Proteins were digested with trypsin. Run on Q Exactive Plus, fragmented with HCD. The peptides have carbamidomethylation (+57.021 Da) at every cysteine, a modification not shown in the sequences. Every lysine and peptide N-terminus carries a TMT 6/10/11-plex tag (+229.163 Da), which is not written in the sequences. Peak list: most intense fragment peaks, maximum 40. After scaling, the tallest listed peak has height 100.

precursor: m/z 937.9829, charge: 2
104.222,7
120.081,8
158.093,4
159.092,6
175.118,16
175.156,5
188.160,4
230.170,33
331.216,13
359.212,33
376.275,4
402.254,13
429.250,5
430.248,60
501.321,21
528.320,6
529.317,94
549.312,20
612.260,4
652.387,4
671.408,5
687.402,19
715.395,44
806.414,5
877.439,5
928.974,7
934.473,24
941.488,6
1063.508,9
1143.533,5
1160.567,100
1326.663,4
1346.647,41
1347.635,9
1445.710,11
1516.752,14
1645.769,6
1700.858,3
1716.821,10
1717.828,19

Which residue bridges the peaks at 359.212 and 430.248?
The difference is 71.036, which corresponds to alanine (A), residue mass 71.037.

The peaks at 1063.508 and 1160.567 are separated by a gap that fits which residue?
Observed difference: 97.059. Matching residue: proline (P). Residue mass: 97.053.

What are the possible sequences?
EAVWPEGAGAEAGFVR (99%)

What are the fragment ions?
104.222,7 [n/a]
120.081,8 [imm(F)]
158.093,4 [y1-NH3+]
159.092,6 [imm(W)]
175.118,16 [y1+]
175.156,5 [n/a]
188.160,4 [n/a]
230.170,33 [tag ion]
331.216,13 [a1+]
359.212,33 [b1+]
376.275,4 [n/a]
402.254,13 [a2+]
429.250,5 [n/a]
430.248,60 [b2+]
501.321,21 [a3+]
528.320,6 [n/a]
529.317,94 [b3+]
549.312,20 [y5+]
612.260,4 [n/a]
652.387,4 [n/a]
671.408,5 [n/a]
687.402,19 [a4+]
715.395,44 [b4+]
806.414,5 [y8+]
877.439,5 [n/a]
928.974,7 [prec-H2O++]
934.473,24 [y10+]
941.488,6 [b6+]
1063.508,9 [y11+]
1143.533,5 [y12-NH3+]
1160.567,100 [y12+]
1326.663,4 [n/a]
1346.647,41 [y13+]
1347.635,9 [n/a]
1445.710,11 [y14+]
1516.752,14 [y15+]
1645.769,6 [n/a]
1700.858,3 [b15+]
1716.821,10 [n/a]
1717.828,19 [n/a]

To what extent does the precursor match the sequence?
Theoretical m/z = 937.9836, thus error = -0.7 ppm.

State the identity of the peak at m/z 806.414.
The identity of the m/z 806.414 peak is y8+: the last 8 residues (GAEAGFVR), charge 1+.

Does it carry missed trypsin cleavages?
No site was missed.

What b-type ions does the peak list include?
b1, b2, b3, b4, b6 and b15.